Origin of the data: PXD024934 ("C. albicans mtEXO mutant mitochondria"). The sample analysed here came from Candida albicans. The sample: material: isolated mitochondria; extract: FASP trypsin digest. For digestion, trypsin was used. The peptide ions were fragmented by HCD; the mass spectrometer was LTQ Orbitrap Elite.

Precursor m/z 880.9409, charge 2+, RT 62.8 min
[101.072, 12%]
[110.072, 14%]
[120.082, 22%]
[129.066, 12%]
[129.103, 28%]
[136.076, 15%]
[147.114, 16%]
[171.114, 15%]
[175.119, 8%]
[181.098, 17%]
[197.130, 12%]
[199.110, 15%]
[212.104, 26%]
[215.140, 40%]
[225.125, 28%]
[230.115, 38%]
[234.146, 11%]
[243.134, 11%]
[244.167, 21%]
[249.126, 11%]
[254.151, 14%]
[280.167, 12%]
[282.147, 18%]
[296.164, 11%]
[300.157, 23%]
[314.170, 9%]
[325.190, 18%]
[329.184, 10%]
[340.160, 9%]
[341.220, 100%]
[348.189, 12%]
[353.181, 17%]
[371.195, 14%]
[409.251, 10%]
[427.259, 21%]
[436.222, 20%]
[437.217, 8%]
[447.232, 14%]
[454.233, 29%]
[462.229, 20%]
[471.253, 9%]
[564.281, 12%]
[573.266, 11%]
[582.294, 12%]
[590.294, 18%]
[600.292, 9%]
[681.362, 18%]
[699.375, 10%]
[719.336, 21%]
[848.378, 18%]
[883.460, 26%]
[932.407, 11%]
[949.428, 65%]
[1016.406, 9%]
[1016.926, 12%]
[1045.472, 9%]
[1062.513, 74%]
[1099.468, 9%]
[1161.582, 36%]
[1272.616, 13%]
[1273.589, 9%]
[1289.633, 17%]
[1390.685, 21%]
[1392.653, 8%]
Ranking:
1. ELGATQVITEEQNNSK [0.99]
Modifications: none; Theoretical neutral mass: 1759.8588 Da; Share of listed intensity explained: 68%; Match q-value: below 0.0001; Organism: Candida albicans; Precursor neutral mass: 1759.867 Da
Ion assignments:
101.072 → immonium Q
129.066 → int. GA
129.103 → y1-18
147.114 → y1
171.114 → int. LG
212.104 → int. TQ-18
215.140 → a2
225.125 → b2-18
230.115 → int. TQ
234.146 → y2
243.134 → b2
282.147 → b3-18
300.157 → b3
329.184 → int. TQV
341.220 → int. QVI
348.189 → y3
353.181 → b4-18
371.195 → b4
454.233 → b5-18
462.229 → y4
573.266 → y5-17
582.294 → b6-18
590.294 → y5
681.362 → b7-18
699.375 → b7
719.336 → y6
848.378 → y7
932.407 → y8-17
949.428 → y8
1062.513 → y9
1161.582 → y10
1272.616 → y11-17
1289.633 → y11
1390.685 → y12